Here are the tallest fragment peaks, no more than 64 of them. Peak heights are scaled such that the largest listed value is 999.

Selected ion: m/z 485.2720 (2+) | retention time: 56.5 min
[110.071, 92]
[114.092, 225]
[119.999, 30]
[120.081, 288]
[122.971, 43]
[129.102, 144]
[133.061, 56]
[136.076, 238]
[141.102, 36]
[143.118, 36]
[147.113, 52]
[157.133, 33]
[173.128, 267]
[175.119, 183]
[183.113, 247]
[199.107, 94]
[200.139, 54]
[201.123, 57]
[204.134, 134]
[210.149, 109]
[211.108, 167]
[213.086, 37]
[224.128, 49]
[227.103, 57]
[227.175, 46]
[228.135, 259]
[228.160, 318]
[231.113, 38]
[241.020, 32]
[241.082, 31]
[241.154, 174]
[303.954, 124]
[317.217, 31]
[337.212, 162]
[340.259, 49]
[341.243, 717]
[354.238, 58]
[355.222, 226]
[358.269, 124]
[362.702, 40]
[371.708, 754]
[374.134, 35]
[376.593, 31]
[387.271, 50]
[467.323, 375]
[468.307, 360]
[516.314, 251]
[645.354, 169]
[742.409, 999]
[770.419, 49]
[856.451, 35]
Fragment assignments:
175.119 y1
200.139 a2
211.108 b2-NH3
228.135 b2
362.702 y6-H2O^2+
371.708 y6^2+
387.271 y3
516.314 y4
645.354 y5
742.409 y6
856.451 y7
Candidate peptides:
1) LNPEELVR - 0.99
Elemental formula: C42H72N12O14
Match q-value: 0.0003
Source protein: Kinesin light chain 3 (Klc3, Q91W40)
Protein positions: 18-25
Taxon: Mus musculus
Residues the ladder does not order: L6-V7

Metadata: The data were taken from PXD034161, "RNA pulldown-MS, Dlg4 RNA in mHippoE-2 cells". Taxon: Mus musculus. Proteolytic enzyme: trypsin. Instrument of acquisition: Q Exactive HF.